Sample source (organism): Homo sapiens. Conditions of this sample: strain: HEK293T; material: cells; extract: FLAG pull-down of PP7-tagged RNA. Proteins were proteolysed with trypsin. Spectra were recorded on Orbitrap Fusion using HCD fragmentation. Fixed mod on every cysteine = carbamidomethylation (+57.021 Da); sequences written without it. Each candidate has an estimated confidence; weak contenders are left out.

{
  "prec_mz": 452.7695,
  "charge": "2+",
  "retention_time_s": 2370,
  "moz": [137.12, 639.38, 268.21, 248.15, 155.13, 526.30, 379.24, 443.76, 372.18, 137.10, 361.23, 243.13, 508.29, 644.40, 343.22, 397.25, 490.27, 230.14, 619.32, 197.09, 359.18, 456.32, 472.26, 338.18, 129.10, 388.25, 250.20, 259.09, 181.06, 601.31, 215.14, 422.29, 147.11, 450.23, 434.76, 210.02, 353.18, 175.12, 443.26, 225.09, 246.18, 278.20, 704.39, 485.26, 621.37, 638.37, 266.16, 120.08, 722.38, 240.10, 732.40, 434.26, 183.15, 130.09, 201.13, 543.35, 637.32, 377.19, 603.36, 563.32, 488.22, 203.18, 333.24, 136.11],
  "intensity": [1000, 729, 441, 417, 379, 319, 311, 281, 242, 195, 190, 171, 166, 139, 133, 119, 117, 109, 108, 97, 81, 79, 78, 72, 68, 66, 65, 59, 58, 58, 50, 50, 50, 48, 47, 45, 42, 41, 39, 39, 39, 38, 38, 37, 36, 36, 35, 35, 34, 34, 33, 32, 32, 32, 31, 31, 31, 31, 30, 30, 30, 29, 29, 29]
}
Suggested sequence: EK(+8)IEELK(+8) - leaning
Precursor neutral mass: 903.524 Da
Peak annotations: y1-H2O 137.12, y1 155.13, int. IE-CO 215.14, int. IE 243.13, b2-H2O 248.15, y2-H2O 250.20, int. EE 259.09, b2 266.16, y2 268.21, b3-H2O 361.23, int. IEE 372.18, b3 379.24, y6^2+ 388.25, y3 397.25, precursor-H2O^2+ 443.76, int. IEEL 485.26, b4-H2O 490.27, b4 508.29, y4 526.30, b5-H2O 619.32, y5-H2O 621.37, b5 637.32, y5 639.38, b6-H2O 732.40